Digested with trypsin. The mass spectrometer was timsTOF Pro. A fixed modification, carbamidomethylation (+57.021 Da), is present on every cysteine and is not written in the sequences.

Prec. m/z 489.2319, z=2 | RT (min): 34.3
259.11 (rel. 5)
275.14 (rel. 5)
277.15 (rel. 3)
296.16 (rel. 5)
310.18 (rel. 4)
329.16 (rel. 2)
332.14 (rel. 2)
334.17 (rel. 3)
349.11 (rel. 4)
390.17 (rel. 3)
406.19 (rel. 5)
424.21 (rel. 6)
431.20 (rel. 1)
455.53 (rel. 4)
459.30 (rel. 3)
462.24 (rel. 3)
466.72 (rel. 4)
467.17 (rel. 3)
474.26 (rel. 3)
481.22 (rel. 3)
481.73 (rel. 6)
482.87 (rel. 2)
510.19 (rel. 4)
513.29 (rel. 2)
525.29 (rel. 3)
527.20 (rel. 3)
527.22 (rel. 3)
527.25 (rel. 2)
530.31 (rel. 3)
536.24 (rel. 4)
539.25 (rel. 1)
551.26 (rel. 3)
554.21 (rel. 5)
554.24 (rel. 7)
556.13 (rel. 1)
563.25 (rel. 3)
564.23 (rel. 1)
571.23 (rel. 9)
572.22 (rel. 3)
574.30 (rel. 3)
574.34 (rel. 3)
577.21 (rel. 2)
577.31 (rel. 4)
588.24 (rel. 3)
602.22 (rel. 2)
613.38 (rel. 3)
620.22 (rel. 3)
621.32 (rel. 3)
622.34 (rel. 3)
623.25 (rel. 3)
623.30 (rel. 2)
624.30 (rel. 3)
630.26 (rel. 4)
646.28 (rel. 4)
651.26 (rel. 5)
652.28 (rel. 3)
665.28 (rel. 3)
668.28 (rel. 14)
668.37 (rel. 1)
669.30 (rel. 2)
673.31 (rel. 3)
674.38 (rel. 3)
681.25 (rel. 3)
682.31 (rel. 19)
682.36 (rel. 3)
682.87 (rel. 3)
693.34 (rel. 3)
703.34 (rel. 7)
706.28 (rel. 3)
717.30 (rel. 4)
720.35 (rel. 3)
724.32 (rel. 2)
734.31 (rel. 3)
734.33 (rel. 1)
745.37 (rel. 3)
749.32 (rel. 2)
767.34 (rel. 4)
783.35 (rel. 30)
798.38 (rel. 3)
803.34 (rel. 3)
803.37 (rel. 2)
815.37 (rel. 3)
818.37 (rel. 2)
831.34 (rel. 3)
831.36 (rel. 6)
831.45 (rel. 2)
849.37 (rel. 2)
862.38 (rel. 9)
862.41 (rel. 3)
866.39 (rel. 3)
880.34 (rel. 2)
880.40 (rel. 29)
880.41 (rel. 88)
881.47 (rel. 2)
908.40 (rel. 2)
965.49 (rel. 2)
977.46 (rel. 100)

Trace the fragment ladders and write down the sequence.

The precursor at m/z 489.2319, charge 2+, has a neutral mass of 976.449 Da.

With water plus a proton (19.018) as the starting point, the y ladder from the C-terminus reads:
y2 310.18: +291.16 = tentatively K + Y, order unknown
y3 424.21: +114.03 = N
y5 682.31: +258.10 = a gap consistent with E + E
y6 783.35: +101.04 = T
y7 880.41: +97.06 = P
Remaining mass between the last y ion and MH+: 97.05 = P

b ions, from the N-terminus, starting at a proton (1.007):
b(n) 296.16: +295.15 = residues not identified by this step
b(n) 554.24: +258.08 = a gap consistent with E + E
b(n) 668.28: +114.04 = N
b(n) 831.36: +163.08 = Y
Spacing between the final b ion and MH+ minus water: 128.09 = K

From these steps alone: PPT<gap 258.08>NYK.

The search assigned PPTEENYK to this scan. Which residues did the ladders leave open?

258.08: EE, 258.085 by calculation
The peptide's calculated mass is 976.450 Da.

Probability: 98%
Assignments: b3 296.16, y2 310.18, y3 424.21, b5-H2O 536.24, b5 554.24, internal-PTEEN 571.23, b6-NH3 651.26, y5-NH3 665.28, b6 668.28, y5 682.31, y6 783.35, b7 831.36, y7-H2O 862.41, y7 880.41, p 977.46